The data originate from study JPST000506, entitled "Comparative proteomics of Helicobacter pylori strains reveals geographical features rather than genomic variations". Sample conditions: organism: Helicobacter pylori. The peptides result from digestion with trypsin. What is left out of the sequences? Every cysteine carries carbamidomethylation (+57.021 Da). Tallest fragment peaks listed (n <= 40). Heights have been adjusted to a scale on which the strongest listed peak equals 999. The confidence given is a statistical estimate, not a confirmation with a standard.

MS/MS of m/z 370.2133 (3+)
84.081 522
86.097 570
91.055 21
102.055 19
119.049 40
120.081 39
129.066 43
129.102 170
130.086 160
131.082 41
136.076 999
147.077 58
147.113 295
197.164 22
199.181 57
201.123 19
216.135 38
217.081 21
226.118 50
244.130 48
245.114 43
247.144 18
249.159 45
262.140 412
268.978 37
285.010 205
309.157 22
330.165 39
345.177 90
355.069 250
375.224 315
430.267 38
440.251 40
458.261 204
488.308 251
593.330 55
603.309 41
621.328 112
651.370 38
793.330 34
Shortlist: {"KSELYLLDK": 0.99}
Modified residues: none
Share of listed intensity explained: 82%
Cleavages seen: 7 of 8
Observed mass: 1107.618 Da
Peak assignments:
84.081 522 immonium K-NH3
86.097 570 immonium L/I
91.055 21 ?
102.055 19 immonium E
119.049 40 ?
120.081 39 ?
129.066 43 ?
129.102 170 y1-H2O
130.086 160 y1-NH3
131.082 41 ?
136.076 999 immonium Y
147.077 58 ?
147.113 295 y1
197.164 22 ?
199.181 57 ?
201.123 19 ?
216.135 38 b2
217.081 21 SE internal
226.118 50 ?
244.130 48 y2-H2O
245.114 43 y2-NH3
247.144 18 ?
249.159 45 ?
262.140 412 y2
268.978 37 ?
285.010 205 ?
309.157 22 ?
330.165 39 SEL internal
345.177 90 b3
355.069 250 ?
375.224 315 y3
430.267 38 a4
440.251 40 b4-H2O
458.261 204 b4
488.308 251 y4
593.330 55 a5
603.309 41 b5-H2O
621.328 112 b5
651.370 38 y5
793.330 34 ?